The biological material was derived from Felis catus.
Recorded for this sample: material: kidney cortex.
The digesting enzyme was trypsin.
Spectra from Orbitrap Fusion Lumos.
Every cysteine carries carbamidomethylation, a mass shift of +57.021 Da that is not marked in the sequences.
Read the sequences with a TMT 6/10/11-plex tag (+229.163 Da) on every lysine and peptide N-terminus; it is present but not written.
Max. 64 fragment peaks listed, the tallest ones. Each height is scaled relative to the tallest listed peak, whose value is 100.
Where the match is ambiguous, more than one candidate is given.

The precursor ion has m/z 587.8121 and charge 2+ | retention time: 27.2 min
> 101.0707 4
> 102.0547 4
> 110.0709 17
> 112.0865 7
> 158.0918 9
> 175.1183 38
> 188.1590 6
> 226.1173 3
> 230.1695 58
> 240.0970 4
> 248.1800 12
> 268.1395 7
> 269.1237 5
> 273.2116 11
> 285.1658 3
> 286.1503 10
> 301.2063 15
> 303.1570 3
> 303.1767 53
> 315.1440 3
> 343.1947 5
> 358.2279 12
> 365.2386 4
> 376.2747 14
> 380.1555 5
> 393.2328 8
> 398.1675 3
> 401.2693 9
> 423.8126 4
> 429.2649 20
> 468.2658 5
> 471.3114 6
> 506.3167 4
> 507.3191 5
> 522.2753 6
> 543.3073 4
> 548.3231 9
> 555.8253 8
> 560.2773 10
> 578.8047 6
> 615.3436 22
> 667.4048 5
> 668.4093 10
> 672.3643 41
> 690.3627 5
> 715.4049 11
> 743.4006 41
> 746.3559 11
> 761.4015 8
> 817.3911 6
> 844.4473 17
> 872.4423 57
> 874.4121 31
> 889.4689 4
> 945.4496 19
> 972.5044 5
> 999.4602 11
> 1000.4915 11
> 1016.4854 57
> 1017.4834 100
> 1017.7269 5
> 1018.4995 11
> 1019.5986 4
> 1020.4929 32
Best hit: AGAWGAEQR, probability 0.99
Elemental formula: C48[13C]4H80N15[15N]O15
Error: +0.2 ppm
Protein's organism: Felis catus
Measured neutral mass: 1173.610 Da
Termini: one end was not made by the enzyme
Order taken from the database: none
Fragment ions: 101.07 = imm Q; 102.05 = imm E; 112.09 = imm R-NH3; 158.09 = y1-NH3; 175.12 = y1; 230.17 = tag ion; 273.21 = a1; 285.17 = y2-H2O; 286.15 = y2-NH3; 301.21 = b1; 303.18 = y2; 315.14 = int(GAW); 358.23 = b2; 401.27 = a3; 429.26 = b3; 560.28 = y5; 578.80 = parent-H2O++; 615.34 = b4; 672.36 = b5; 715.40 = a6; 743.40 = b6; 746.36 = y6; 817.39 = y7; 844.45 = a7; 872.44 = b7; 874.41 = y8